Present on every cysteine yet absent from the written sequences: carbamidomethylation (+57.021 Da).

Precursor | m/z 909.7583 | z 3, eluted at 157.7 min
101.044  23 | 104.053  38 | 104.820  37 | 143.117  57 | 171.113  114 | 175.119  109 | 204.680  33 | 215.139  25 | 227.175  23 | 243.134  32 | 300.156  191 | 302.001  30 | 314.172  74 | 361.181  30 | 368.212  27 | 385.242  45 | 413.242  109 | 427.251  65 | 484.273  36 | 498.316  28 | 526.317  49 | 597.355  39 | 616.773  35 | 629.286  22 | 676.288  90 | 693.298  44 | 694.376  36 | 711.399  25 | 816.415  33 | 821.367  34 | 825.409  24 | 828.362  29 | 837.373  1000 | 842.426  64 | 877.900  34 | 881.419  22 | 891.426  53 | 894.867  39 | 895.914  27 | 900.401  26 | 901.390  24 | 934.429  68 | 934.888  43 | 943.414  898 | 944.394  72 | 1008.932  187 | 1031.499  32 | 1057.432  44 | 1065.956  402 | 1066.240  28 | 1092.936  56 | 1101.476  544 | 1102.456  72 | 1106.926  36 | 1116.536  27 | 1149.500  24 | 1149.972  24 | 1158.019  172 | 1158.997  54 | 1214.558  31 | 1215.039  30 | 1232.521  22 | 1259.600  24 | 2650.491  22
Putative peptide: VAELLANMPDPTQDEVRGDGEEGER (prob. 0.99)
Mods: none; Chemical formula: C111H179N33O45S; Theoretical neutral mass: 2726.2454 Da; Error: +2.8 ppm; Intensity explained: 78%; Cleavages seen: 12 of 24; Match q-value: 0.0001; Protein match: Ryanodine receptor 2 (RYR2, Q92736); Location: 4327-4351; Species: Homo sapiens; Precursor neutral mass: 2726.253 Da; Order not shown by the fragments: V1-A2, P9-D10, P11-D14, E15-D19, G20-E22, G23-E24
What each peak is:
104.05 Imm-M
143.12 a2
171.11 b2
175.12 y1
215.14 int EL-CO
227.18 int LL
243.13 int EL
300.16 b3
314.17 int AEL
361.18 y3
385.24 a4
413.24 b4
526.32 b5
597.36 b6
616.77 y11++
676.29 y6
694.38 b7-NH3
711.40 b7
825.41 b8-NH3
828.36 y15-H2O++
837.37 y15++
934.89 y17-NH3++
943.41 y17++
1008.93 y18++
1057.43 y19-NH3++
1065.96 y19++
1101.48 y20++
1149.50 y21-NH3++
1158.02 y21++
1214.56 y22++

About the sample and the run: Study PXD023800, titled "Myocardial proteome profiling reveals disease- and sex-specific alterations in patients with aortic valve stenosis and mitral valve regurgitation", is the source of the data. Origin (species): Homo sapiens. Experimental condition: run type: pooled QC; method: Q Exactive HF-X, label-free data-dependent acquisition, unfractionated. The protease here was trypsin. The data were collected using HCD fragmentation.